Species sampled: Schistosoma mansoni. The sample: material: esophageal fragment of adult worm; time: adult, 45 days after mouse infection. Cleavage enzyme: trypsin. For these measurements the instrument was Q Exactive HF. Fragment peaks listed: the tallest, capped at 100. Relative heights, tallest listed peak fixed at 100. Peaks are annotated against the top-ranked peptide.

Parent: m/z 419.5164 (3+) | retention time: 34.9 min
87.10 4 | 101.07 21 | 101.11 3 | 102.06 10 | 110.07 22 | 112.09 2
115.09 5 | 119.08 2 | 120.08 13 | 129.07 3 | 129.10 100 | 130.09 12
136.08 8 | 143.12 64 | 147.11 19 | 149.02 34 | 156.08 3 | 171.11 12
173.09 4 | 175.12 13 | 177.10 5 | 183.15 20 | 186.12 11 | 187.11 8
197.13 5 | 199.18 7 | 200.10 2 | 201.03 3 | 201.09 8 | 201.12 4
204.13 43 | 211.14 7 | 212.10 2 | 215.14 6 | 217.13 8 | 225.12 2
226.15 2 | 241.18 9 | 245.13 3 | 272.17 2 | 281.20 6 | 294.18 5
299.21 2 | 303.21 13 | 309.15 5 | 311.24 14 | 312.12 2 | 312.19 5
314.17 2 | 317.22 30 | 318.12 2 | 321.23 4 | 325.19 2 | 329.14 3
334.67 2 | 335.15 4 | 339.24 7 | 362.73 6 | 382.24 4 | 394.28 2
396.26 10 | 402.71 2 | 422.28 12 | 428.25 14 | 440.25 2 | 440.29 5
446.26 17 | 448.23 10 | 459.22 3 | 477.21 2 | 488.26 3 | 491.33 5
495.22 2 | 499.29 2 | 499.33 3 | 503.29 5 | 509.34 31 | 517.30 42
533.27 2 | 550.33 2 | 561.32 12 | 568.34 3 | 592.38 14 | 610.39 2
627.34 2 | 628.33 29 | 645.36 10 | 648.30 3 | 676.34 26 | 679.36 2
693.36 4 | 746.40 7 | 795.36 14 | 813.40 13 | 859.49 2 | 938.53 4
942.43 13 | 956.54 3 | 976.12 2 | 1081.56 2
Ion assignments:
175.12	y1
303.21	y2
533.27	y4
648.30	y5
795.36	y6
942.43	y7
101.11	immonium K
112.09	immonium R-NH3
120.08	immonium F
Likeliest peptide: GC[Carbamidomethyl]PFFDDDKR
Confidence: high
PTMs: carbamidomethylation on C2; Chemical formula: C54H77N15O18S; Calculated monoisotopic mass: 1255.5292 Da; Precursor mass error: -1.4 ppm; Intensity explained: 8%; Backbone bonds with an ion: 6 of 9; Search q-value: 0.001; Source protein: Putative endoplasmic reticulum oxidoreductin 1 (ERO1) (A0A3Q0KKU1); Protein positions: 77-86; Neutral mass: 1255.527 Da
Apparently also in the isolation window: GLKPITQAELGK/3 at m/z 418.92, with y1 147.11, b2 171.11, y2 204.13, b3 299.21, y3 317.22, b4 396.26, y4 446.26, b5 509.34, y5 517.30, b6 610.39, y6 645.36, y7 746.40, y8 859.49, b9 938.53, y9 956.54